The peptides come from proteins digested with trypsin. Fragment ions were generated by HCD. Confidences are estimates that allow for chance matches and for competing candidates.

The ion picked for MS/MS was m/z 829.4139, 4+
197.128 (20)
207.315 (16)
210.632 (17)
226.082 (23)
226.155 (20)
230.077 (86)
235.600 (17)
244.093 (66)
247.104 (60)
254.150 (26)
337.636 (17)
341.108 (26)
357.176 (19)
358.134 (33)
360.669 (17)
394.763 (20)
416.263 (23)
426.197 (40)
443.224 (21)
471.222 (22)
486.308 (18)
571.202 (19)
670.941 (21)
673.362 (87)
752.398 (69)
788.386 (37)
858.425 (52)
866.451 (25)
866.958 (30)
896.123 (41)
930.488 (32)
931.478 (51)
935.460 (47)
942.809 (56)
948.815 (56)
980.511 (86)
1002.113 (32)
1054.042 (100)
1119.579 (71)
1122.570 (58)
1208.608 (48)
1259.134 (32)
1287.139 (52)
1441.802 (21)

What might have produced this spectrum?
GGDQLGTLGTGNHFVEIDRIDAIFDQEAAVR - confident, 99%

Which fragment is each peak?
1054.042	y18++
673.362	y6
230.077	b3
980.511	y17++
1119.579	y10
752.398	y13++
244.093	int. DQ
1122.570	y19++
948.815	y26+++
858.425	y23+++
1287.139	y23++
935.460	y8
896.123	y24+++
788.386	y7
358.134	b4
866.958	y15++ M+1
341.108	b4-NH3
866.451	y15++
416.263	y4
471.222	b5
443.224	a5
357.176	int. DQL

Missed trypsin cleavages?
The enzyme failed to cut after R19, giving a count of 1.